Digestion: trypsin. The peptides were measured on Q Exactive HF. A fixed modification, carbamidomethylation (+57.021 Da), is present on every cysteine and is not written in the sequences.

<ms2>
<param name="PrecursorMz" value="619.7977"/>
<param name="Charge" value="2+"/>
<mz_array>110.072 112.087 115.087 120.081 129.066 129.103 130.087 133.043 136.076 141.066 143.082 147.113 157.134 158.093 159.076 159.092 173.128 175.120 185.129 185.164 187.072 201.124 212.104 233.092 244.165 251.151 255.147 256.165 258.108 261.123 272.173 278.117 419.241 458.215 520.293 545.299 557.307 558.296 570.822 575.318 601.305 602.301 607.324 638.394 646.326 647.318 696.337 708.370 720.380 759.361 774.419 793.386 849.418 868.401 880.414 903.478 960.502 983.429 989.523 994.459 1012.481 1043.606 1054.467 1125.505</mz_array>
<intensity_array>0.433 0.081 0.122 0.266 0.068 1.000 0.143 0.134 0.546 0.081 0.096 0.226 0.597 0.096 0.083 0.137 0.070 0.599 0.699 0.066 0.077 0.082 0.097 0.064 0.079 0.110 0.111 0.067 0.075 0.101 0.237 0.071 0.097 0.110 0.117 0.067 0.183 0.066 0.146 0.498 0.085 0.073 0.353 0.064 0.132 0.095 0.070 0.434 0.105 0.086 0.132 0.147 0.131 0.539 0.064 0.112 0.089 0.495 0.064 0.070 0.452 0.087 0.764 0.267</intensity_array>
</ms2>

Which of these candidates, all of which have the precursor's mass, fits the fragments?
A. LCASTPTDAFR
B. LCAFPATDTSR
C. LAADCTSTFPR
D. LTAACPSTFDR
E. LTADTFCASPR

C - LAADCTSTFPR. Count of matched b and y ions: 2 for A, 2 for B, 12 for C, 2 for D and 3 for E.

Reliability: confident
Fragment annotation: y1 at 175.120, y2 at 272.173, y3 at 419.241, y4 at 520.293, y5 at 607.324, y6 at 708.370, y7 at 868.401, y8 at 983.429, y9 at 1054.467, y10 at 1125.505, b2 at 185.129, b3 at 256.165, y1-NH3 at 158.093, y2-NH3 at 255.147, a2 at 157.134, int. AA-CO at 115.087, int. AA at 143.082, int. AD-CO at 159.076, int. AD at 187.072, int. AAD at 258.108, immonium R-NH3 at 112.087, immonium F at 120.081, immonium C(cam) at 133.043